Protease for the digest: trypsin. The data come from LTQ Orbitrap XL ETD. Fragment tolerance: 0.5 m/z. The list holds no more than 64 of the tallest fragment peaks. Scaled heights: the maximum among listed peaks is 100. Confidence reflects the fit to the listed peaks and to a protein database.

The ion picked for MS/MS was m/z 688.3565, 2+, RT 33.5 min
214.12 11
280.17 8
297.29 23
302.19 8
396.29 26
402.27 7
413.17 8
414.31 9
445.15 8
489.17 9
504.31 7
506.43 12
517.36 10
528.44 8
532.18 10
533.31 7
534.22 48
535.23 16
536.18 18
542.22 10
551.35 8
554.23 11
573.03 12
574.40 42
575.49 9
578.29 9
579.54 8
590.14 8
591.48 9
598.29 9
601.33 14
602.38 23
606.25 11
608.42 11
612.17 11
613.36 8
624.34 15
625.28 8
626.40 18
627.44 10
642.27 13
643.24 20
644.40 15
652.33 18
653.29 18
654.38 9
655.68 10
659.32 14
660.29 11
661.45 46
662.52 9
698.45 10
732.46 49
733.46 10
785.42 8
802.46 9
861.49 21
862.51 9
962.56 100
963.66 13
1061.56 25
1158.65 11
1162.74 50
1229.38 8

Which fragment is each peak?
m/z 402.27: y4
m/z 517.36: y5 +D
m/z 574.40: y6 +G
m/z 661.45: y7 +S
m/z 732.46: y8 +A
m/z 861.49: y9 +E
m/z 962.56: y10 +T
m/z 1061.56: y11 +V
m/z 1162.74: y12 +T
m/z 214.12: b2 +NV
m/z 414.31: b4 +TV
m/z 802.46: b8
m/z 1158.65: b12
m/z 297.29: b3-H2O
m/z 396.29: b4-H2O
m/z 626.40: b6-H2O
m/z 698.45: b7-NH3
m/z 785.42: b8-NH3
m/z 575.49: y6 13C
m/z 662.52: y7 13C
m/z 733.46: y8 13C
m/z 862.51: y9 13C
m/z 963.66: y10 13C

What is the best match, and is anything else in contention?
NVTVTEASGDIAAK (0.99)

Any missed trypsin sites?
It has none.

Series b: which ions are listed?
b2, b4, b8 and b12.